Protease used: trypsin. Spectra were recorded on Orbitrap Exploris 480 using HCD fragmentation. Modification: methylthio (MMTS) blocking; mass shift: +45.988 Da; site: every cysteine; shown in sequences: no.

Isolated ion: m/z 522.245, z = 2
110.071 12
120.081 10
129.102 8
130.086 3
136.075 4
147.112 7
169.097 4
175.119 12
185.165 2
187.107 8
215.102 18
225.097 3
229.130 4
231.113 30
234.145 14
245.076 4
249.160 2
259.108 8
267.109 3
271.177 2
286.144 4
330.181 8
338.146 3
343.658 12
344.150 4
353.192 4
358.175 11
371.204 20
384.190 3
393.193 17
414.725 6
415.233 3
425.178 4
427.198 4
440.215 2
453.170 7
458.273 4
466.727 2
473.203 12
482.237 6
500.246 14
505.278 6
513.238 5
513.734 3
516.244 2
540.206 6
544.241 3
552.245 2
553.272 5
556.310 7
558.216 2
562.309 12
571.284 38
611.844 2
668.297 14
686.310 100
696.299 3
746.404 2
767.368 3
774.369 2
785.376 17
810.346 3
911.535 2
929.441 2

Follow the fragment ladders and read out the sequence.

The neutral mass of the precursor (m/z 522.245, 2+) is 1042.475 Da.

Take water plus a proton (19.018) as the start and read the y series from the C-terminus:
y1 147.112: +128.094 = K
y2 234.145: +87.033 = S
y3 371.204: +137.059 = H
y4 500.246: +129.042 = E
y5 571.284: +71.038 = A
y6 686.310: +115.026 = D
y7 785.376: +99.066 = V
Delta (MH+ - last y): 258.11 = an unassigned stretch

We read the b series from the N-terminus, starting from a proton (1.007):
b2 259.108: +258.101 = maybe E + E
b3 358.175: +99.067 = V
b4 473.203: +115.028 = D
b5 544.241: +71.038 = A
b7 810.346: +266.105 = a gap consistent with E + H
(MH+ - H2O) less the final b ion: 215.13 = a gap consistent with K + S

Combined: [258.101 Da]VDAEHSK. These steps give only the mass of each gap.

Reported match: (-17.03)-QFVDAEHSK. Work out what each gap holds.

(-17.03)-QF accounts for the 258.101 gap (calc. 258.100).
The peptide's calculated mass is 1042.472 Da.

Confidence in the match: 99%
Peak identities: y1 (147.11); y2 (234.15); y3 (371.20); y4 (500.25); y5 (571.28); y5^2 (286.14); y6 (686.31); y6^2 (343.66); y7 (785.38); y7^2 (393.19); y8^2 (466.73); b2 (259.11); b3 (358.18); b4 (473.20); b5 (544.24); b7 (810.35); y1-H2O (129.10); y1-NH3 (130.09); y3-H2O (353.19); y4-H2O (482.24); y5-H2O (553.27); y6-H2O (668.30); y7-H2O (767.37); y7-H2O^2 (384.19); a2 (231.11); a3 (330.18); a5 (516.24); p-H2O^2 (513.24); p-NH3^2 (513.73); VD-CO internal (187.11); VD internal (215.10); HS internal (225.10); EH internal (267.11); AEH internal (338.15); AEHS internal (425.18); DAEH internal (453.17); immonium H (110.07); immonium F (120.08)